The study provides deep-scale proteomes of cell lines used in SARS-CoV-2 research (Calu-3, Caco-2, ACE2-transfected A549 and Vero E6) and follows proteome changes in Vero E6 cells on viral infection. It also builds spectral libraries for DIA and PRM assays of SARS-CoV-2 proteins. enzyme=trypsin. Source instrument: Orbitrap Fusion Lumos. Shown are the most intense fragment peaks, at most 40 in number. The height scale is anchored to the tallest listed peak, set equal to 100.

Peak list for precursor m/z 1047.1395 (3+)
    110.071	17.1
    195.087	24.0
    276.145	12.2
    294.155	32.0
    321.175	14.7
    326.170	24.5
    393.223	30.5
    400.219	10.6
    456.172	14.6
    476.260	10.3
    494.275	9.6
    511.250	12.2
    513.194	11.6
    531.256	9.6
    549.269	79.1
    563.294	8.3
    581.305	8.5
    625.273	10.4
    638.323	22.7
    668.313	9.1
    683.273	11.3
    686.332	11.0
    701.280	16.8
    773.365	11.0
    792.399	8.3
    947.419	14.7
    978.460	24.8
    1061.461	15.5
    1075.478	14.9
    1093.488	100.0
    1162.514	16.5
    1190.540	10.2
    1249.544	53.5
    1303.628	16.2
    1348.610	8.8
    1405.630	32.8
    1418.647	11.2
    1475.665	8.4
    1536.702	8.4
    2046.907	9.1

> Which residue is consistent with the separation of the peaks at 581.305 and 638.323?
The peaks are 57.018 apart, matching glycine (G) with residue mass 57.021.

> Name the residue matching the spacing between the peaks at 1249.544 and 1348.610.
The distance between the peaks is 99.066, which fits the residue mass of valine (V), 99.068.

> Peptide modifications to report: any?
No, there is none to report.

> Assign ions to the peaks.
- y3, 321.175
- y5, 549.269
- y6, 686.332
- y7, 773.365
- y9, 947.419
- y10, 1061.461
- y11, 1162.514
- y12, 1249.544
- y12++, 625.273
- y13, 1348.610
- y14, 1405.630
- y20, 2046.907
- b2, 195.087
- b3, 294.155
- b4, 393.223
- b5, 494.275
- b6, 581.305
- b7, 638.323
- b9, 792.399
- b11, 978.460
- b12, 1093.488
- b13, 1190.540
- b14, 1303.628
- b15, 1418.647
- b16, 1475.665
- y5-H2O, 531.256
- y6-H2O, 668.313
- b3-H2O, 276.145
- b5-H2O, 476.260
- b6-H2O, 563.294
- b12-H2O, 1075.478
- DPL internal, 326.170
- PGGED internal, 456.172
- PLDGQ internal, 511.250
- imm H, 110.071

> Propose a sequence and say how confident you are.
HGVVTSGPGGEDPLDGQMGVSTNSSSHPMSSK
Match confidence: 99%

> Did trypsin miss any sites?
No, none.

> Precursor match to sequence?
Since the calculated m/z is 1047.1400, the error works out to -0.5 ppm.